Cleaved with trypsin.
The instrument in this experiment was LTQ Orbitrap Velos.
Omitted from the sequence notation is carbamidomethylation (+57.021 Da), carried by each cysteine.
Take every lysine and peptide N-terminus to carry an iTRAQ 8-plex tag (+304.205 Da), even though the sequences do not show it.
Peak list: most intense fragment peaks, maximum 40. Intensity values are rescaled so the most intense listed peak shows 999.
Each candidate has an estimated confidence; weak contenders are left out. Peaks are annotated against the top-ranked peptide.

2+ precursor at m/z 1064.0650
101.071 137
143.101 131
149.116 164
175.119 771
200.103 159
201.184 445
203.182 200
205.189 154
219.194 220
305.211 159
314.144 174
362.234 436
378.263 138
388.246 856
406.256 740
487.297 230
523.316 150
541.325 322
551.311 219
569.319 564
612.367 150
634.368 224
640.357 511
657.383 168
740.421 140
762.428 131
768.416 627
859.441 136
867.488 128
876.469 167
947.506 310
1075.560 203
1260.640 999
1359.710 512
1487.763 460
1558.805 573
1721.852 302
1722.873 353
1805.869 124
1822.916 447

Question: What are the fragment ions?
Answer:
y1 175.119
y5 487.297
y6 634.368
y7 762.428
y8 876.469
y9 947.506
y10 1075.560
y12 1260.640
y13 1359.710
y14 1487.763
y15 1558.805
y16 1721.852
b1 406.256
b2 569.319
b3 640.357
b4 768.416
b5 867.488
y8-NH3 859.441
b2-H2O 551.311
b15-NH3 1822.916
a1 378.263
a2 541.325
a3 612.367
a4 740.421
internal-AQ 200.103
internal-GQQ 314.144
immonium Q 101.071
whole tag 305.211

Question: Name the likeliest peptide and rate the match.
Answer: TYAQVGQQANQFGAALR
Chance of being right: 99%
Next best: none in contention

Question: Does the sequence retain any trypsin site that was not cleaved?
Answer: No missed cleavages.

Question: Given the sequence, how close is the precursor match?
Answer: The deviation from the calculated m/z of 1064.0661 is -1.0 ppm.

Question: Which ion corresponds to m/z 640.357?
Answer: The ion b3 accounts for m/z 640.357: the first 3 residues (TYA), charge 1+.